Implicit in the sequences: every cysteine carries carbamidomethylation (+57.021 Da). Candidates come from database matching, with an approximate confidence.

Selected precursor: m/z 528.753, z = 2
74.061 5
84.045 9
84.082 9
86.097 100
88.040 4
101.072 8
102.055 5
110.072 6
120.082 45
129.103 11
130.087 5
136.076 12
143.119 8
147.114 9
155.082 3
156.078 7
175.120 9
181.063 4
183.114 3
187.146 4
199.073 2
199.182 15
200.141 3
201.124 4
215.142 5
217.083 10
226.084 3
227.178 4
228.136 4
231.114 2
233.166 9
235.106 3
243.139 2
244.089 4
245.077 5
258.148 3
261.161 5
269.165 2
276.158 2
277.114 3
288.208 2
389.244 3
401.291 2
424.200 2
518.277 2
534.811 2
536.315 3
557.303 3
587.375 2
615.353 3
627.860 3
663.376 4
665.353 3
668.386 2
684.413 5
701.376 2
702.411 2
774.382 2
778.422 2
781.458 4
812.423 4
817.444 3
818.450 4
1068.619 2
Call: DEFEFLEK
Match confidence: high, 99%
Molecular formula: C49H69N9O17; Explained intensity: 58%; Cleavages seen: 6 of 7; Protein: E3 ubiquitin/ISG15 ligase TRIM25 (TRIM25, Q14258); Organism: Homo sapiens
Explained peaks:
y(1) +K	147.114
y(2) +E	276.158
y(3) +L	389.244
y(4) +F	536.315
y(5) +E	665.353
y(6) +F	812.423
b(2) +DE	245.077
y(1)-H2O	129.103
y(1)-NH3	130.087
y(2)-H2O	258.148
a(1)	88.040
a(2)	217.083
int FL-CO	233.166
int FL	261.161
imm E-H2O	84.045
imm K-NH3	84.082
imm L/I	86.097
imm E	102.055
imm F	120.082

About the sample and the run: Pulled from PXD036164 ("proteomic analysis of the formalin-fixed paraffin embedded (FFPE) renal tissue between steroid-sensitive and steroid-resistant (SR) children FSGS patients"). Sample origin: Homo sapiens. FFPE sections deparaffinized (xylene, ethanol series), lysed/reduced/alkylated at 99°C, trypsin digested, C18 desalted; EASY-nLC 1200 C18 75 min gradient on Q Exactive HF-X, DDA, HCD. Experimental condition: material: kidney biopsy, formalin-fixed paraffin-embedded; clinical group: focal segmental glomerulosclerosis (children). The digestion used trypsin. Fragmentation technique: HCD.